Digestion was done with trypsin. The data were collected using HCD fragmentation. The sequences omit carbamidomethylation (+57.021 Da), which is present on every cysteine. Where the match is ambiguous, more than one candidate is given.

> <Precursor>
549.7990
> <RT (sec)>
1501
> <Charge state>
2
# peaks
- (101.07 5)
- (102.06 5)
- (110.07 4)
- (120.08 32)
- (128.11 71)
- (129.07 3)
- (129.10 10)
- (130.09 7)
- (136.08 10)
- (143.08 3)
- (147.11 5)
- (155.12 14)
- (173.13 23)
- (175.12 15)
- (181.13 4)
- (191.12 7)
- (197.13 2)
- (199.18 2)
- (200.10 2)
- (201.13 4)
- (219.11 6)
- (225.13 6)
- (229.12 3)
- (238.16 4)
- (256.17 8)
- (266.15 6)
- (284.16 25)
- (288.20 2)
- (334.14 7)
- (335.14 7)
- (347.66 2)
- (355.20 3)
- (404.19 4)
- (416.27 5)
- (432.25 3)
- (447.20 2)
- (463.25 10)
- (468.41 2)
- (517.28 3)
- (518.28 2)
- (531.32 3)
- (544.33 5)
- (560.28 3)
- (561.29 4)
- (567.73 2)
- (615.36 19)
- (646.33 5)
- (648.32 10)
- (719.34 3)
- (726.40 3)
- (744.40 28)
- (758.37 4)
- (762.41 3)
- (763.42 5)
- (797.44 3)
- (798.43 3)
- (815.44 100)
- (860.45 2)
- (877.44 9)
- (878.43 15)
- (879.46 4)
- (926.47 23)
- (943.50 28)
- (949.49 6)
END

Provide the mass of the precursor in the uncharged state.
The value is 1097.583 Da, the product of (m/z − 1.00728) and 2.

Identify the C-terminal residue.
Arginine [R].

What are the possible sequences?
1) [+42.0106]-LQAEAQQLR 99%

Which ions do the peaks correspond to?
imm(Q) at 101.07, imm(E) at 102.06, a1 at 128.11, y1 at 175.12, internal QA at 200.10, a2 at 256.17, b2-18 at 266.15, b2 at 284.16, y2 at 288.20, b3 at 355.20, y3 at 416.27, y8-18^2+ at 463.25, y5 at 615.36, y6 at 744.40, y7 at 815.44, y8-17 at 926.47, y8 at 943.50